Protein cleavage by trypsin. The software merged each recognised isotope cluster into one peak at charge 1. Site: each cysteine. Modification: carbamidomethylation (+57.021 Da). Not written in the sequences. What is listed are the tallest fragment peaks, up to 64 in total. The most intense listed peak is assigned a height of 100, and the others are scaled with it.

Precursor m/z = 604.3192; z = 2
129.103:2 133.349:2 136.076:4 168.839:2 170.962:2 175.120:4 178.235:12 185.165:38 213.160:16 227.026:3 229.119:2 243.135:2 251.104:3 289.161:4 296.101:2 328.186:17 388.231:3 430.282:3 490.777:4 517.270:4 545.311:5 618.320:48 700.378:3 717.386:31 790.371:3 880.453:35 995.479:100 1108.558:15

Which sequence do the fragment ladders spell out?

Given a precursor m/z of 604.3192 and a charge of 2+, the neutral mass equals 1206.624 Da.

y series, reading in from the C-terminus, initial value water plus a proton (19.018):
y1 175.120: +156.102 = R
y2 289.161: +114.041 = N
y3 388.231: +99.070 = V
y4 517.270: +129.039 = E
y5 618.320: +101.050 = T
y6 717.386: +99.066 = V
y7 880.453: +163.067 = Y
y8 995.479: +115.026 = D
y9 1108.558: +113.079 = L/I
From the last y ion to the whole peptide (MH+): 99.07 = V

b series, reading in from the N-terminus, initial value a proton (1.007):
b2 213.160: +212.153 = a gap consistent with L/I + V
b3 328.186: +115.026 = D

Calculated mass 1206.624 Da; matched peptide VLDYVTEVNR. Note that the steps do not separate L from I.

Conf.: firm, 99%
Ions assigned: y(1) (175.120), y(2) (289.161), y(3) (388.231), y(4) (517.270), y(5) (618.320), y(6) (717.386), y(7) (880.453), y(8) (995.479), y(9) (1108.558), b(2) (213.160), b(3) (328.186), a(2) (185.165), int(LD) (229.119), immonium Y (136.076)